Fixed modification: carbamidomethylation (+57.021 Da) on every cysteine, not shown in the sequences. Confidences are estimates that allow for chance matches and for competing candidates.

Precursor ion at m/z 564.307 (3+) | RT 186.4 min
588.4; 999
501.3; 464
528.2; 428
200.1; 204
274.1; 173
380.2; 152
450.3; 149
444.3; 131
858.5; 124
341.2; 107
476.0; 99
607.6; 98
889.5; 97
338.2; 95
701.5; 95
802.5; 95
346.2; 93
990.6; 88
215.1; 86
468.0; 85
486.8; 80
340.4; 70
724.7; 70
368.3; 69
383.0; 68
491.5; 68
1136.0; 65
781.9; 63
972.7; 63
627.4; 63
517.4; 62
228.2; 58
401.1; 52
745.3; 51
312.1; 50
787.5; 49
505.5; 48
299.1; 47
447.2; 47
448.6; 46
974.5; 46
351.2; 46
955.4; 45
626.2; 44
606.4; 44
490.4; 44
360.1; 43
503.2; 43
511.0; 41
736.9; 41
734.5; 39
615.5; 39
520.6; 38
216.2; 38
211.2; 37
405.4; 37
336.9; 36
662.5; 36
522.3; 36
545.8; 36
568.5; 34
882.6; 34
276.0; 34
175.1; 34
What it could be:
1) NLLTNAMMTISGAVVR 0.99
PTMs: none
Formula: C71H127N21O22S2
Calculated mass: 1689.8906 Da
Bond coverage: 11 of 15
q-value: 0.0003
Precursor neutral mass: 1689.899 Da
Order not shown by the fragments: N1-L2, T4-N5, A13-V14
Peak identities: 175.1 is y1+, 200.1 is a2+, 211.2 is b2-NH3+, 228.2 is b2+, 274.1 is y2+, 341.2 is b3+, 351.2 is y7++, 444.3 is y4+, 486.8 is b9-H2O++, 501.3 is y5+, 568.5 is y11++, 588.4 is y6+, 627.4 is b6+, 701.5 is y7+, 802.5 is y8+, 889.5 is b8+, 990.6 is b9+

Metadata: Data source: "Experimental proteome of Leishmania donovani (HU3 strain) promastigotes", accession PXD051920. The sample is from Leishmania donovani. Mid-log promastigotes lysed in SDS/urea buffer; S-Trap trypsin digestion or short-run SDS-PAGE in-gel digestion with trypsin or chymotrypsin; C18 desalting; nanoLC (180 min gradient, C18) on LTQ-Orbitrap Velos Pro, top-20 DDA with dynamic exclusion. The sample: strain: HU3; material: promastigote cells; time: mid-logarithmic growth phase; medium: RPMI with 10% fetal bovine serum and hemin. Protein digestion was performed with trypsin. Instrument for these spectra: LTQ Orbitrap Velos. Expect fragment mass errors of up to 0.5 m/z.